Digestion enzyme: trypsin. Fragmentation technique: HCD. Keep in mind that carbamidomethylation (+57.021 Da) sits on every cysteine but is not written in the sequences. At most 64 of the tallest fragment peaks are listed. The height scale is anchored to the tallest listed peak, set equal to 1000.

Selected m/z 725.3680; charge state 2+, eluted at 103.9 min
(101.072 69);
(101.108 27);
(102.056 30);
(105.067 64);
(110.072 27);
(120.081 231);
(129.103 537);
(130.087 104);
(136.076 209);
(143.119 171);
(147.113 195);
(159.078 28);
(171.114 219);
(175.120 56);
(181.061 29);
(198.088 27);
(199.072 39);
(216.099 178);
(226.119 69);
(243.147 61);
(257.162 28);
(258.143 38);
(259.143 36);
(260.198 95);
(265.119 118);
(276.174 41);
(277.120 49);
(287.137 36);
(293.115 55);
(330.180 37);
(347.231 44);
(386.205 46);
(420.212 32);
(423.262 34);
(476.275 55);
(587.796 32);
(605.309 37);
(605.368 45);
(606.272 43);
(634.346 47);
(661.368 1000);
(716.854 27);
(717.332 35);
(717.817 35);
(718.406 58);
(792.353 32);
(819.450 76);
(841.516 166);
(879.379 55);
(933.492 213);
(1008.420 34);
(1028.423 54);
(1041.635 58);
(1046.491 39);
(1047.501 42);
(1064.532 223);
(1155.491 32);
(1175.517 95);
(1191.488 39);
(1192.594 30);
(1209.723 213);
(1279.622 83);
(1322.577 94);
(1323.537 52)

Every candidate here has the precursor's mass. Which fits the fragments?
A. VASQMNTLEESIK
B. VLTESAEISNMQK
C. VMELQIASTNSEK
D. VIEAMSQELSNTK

A, which is VASQMNTLEESIK. b and y ions matched: 13 for A, 1 for B, 1 for C and 1 for D.

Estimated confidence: 0.99
Peak annotations:
y1-H2O	129.103
y9	1064.532
b2	171.114
y8	933.492
y1	147.113
a2	143.119
y1-NH3	130.087
y2	260.198
y11	1279.622
y7	819.450
Imm-Q	101.072
y6	718.406
y4	476.275
b4	386.205
y3	347.231
y9-NH3	1047.501
b3	258.143
int. ASQ	287.137
y10-H2O++	587.796
y10	1192.594
Imm-E	102.056
Imm-K	101.108
precursor-NH3++	716.854